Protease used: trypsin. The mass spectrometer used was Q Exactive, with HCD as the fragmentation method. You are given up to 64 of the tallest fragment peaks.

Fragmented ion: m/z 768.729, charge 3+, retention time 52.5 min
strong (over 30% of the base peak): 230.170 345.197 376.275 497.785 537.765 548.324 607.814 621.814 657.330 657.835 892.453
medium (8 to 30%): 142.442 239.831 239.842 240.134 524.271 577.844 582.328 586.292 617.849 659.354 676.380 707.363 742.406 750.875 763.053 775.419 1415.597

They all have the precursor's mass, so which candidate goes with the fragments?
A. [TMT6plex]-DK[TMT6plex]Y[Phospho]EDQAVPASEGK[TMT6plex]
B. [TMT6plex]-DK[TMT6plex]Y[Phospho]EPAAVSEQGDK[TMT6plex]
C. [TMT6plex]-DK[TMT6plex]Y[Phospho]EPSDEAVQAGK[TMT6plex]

Answer B: [TMT6plex]-DK[TMT6plex]Y[Phospho]EPAAVSEQGDK[TMT6plex]. Matched b and y ions per candidate: 3 for A, 9 for B and 4 for C.

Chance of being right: 99%
Annotation: 230.17 cleaved tag, 240.13 internal PAA, 345.20 b1, 376.28 y1, 537.77 b4²⁺, 548.32 y3, 586.29 b5²⁺, 621.81 b6²⁺, 657.33 b7²⁺, 659.35 y4-NH3, 676.38 y4, 763.05 parent-NH3³⁺, 892.45 y6